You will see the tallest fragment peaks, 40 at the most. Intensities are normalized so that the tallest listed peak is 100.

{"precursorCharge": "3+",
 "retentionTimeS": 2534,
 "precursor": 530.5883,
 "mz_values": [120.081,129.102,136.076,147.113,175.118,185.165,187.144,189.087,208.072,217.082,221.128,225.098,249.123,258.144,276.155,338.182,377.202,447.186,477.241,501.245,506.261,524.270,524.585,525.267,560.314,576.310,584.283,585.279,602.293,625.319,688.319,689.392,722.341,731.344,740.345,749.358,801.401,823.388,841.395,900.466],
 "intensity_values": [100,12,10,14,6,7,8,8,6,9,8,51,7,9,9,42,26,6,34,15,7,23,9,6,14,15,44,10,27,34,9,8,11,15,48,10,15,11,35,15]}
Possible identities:
1. SHIYTFTDTFTEK (0.99)
PTMs: none | Molecular formula: C73H104N16O24 | Calculated mass: 1588.7409 Da | Error: +1.3 ppm | Intensity explained: 79% | Cleavages seen: 11 of 12 | Protein: E3 ubiquitin-protein ligase TRIM39 (TRIM39, Q9HCM9) | Residues: 478-490 | Taxon: Homo sapiens
Identified fragments:
imm. F	120.081
b2	225.098
y6	740.345
b5-H2O	584.283
b3	338.182
y7	841.395
y5	625.319
b5	602.293
y3	377.202
y4	524.270
b6-H2O	731.344
b4	501.245
y1	147.113
y1-H2O	129.102
y6-H2O	722.341
y7-H2O	823.388
b6	749.358
imm. Y	136.076
internal TD	217.082
y2	276.155
p-H2O^3	524.585
y2-H2O	258.144
internal TD-CO	189.087
internal TF-CO	221.128
internal TF	249.123
y4-H2O	506.261
internal IYTF	525.267

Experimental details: The sample is from Homo sapiens. For digestion, trypsin was used. Fragment ions were generated by HCD.